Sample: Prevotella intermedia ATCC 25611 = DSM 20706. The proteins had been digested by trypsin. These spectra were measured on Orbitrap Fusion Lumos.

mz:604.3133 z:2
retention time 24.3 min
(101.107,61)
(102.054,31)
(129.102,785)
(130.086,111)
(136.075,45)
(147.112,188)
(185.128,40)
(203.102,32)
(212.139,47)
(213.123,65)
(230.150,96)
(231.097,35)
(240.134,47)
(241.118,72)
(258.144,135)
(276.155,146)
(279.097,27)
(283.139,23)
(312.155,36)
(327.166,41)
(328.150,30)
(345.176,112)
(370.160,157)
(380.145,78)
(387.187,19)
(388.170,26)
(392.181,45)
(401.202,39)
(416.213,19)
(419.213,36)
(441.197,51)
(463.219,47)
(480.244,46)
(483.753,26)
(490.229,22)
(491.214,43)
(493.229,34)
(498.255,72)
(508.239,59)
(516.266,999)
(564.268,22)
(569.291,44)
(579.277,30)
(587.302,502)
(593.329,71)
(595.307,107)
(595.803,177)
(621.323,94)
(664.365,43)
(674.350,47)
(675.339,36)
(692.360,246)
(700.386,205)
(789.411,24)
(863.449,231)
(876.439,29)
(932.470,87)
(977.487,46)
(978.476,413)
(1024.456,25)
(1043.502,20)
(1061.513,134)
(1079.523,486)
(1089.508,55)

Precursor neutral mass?
1206.612 Da, i.e. (m/z − 1.00728) × 2.

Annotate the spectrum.
147.112 (y(1) +K) | 276.155 (y(2) +E) | 419.213 (y(3) +E[+14.0157]) | 516.266 (y(4) +P) | 587.302 (y(5) +A) | 700.386 (y(6) +I) | 863.449 (y(7) +Y) | 978.476 (y(8) +D) | 1079.523 (y(9) +T) | 230.150 (b(2) +KT) | 345.176 (b(3) +D) | 508.239 (b(4) +Y) | 621.323 (b(5) +I) | 692.360 (b(6) +A) | 789.411 (b(7) +P) | 932.470 (b(8) +E[+14.0157]) | 1061.513 (b(9) +E) | 129.102 (y(1)-18) | 130.086 (y(1)-17) | 258.144 (y(2)-18) | 401.202 (y(3)-18) | 498.255 (y(4)-18) | 569.291 (y(5)-18) | 212.139 (b(2)-18) | 213.123 (b(2)-17) | 327.166 (b(3)-18) | 328.150 (b(3)-17) | 490.229 (b(4)-18) | 491.214 (b(4)-17) | 674.350 (b(6)-18) | 675.339 (b(6)-17) | 1043.502 (b(9)-18) | 101.107 (a(1)) | 480.244 (a(4)) | 593.329 (a(5)) | 664.365 (a(6)) | 595.307 (parent-18(2+)) | 595.803 (parent-17(2+)) | 185.128 (IA internal) | 241.118 (PE[+14.0157] internal) | 279.097 (DY internal) | 312.155 (APE[+14.0157] internal) | 370.160 (PE[+14.0157]E internal) | 380.145 (TDY internal) | 392.181 (DYI internal) | 441.197 (APE[+14.0157]E internal) | 463.219 (DYIA internal) | 493.229 (TDYI internal) | 102.054 (E immonium) | 136.075 (Y immonium)

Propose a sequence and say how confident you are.
KTDYIAPE[+14.0157]EK (90%)

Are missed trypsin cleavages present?
Cleavage was missed after K1, for a total of 1.

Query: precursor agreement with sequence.
A theoretical m/z of 604.3139 puts the error at -1.0 ppm.

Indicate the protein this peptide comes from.
Peptidase M16 (CUC04_10990, A0A2G9IDH9), residues 286 to 295; number of other genes with the same peptide: 7.